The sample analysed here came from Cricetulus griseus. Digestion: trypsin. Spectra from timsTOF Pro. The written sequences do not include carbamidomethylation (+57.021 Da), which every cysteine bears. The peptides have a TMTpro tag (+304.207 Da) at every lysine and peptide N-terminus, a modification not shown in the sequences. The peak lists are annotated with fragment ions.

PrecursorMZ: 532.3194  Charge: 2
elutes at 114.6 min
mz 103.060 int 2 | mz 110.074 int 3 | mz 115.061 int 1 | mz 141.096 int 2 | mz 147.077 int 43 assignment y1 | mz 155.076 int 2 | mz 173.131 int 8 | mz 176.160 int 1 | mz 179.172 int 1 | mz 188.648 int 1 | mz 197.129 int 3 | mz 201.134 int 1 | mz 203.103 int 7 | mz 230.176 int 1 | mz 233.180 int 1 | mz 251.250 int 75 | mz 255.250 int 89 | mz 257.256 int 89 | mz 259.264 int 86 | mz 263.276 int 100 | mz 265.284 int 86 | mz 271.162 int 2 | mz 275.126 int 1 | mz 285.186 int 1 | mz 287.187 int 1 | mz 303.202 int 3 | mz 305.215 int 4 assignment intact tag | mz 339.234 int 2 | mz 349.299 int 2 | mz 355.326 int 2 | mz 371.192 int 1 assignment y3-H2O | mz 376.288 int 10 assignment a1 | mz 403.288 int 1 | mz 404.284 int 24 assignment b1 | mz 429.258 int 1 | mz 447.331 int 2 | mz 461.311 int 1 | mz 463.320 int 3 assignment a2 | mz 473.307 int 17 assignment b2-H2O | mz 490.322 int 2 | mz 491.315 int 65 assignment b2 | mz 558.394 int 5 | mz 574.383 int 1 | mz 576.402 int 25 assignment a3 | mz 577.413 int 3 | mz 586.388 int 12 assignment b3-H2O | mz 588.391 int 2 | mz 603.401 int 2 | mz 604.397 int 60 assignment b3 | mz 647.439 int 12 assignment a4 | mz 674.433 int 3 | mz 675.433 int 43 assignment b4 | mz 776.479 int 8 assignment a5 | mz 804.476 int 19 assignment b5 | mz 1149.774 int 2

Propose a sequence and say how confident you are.
VSLAELQ
Reliability: secure
Not ruled out: none

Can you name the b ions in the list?
b1, b2, b3, b4 and b5.

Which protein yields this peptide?
Epoxide hydrolase (LOC100758590, A0A8C2QP60), residues 449 to 455 (not unique: other genes encoding it, 1).

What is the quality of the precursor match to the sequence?
Theoretical m/z 532.3196; mass error -0.3 ppm.

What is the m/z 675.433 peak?
At m/z 675.433 the ion is b4, which denotes the first 4 residues (VSLA), charge 1+.